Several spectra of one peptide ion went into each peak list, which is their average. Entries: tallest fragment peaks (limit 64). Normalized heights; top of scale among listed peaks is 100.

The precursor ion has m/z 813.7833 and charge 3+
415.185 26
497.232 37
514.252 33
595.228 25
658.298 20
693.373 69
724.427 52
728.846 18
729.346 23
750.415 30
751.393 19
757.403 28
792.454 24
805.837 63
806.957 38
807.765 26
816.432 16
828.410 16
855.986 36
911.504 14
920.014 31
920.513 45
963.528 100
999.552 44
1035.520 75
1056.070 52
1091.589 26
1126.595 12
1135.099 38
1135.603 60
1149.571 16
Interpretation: VASANASQVLLATGGGHLVYLEIR (strong)
Molecular formula: C108H179N31O33 | Calculated mass: 2438.3282 Da | Bond coverage: 9 of 23
Fragment annotation: 497.23: b(6)-NH3 | 514.25: b(6) | 693.37: y(5) | 729.35: b(8) | 792.45: y(6) | 807.77: p-H2O^3 | 828.41: b(9) | 855.99: y(16)^2 | 911.50: y(17)-NH3^2 | 920.01: y(17)^2 | 920.51: y(17)^2+i | 963.53: y(18)^2 | 1056.07: y(20)^2 | 1091.59: y(21)^2 | 1126.60: y(22)-NH3^2 | 1135.10: y(22)^2 | 1135.60: y(22)^2+i

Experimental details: The sample was obtained from Zea mays. The peptide ions were fragmented by CID.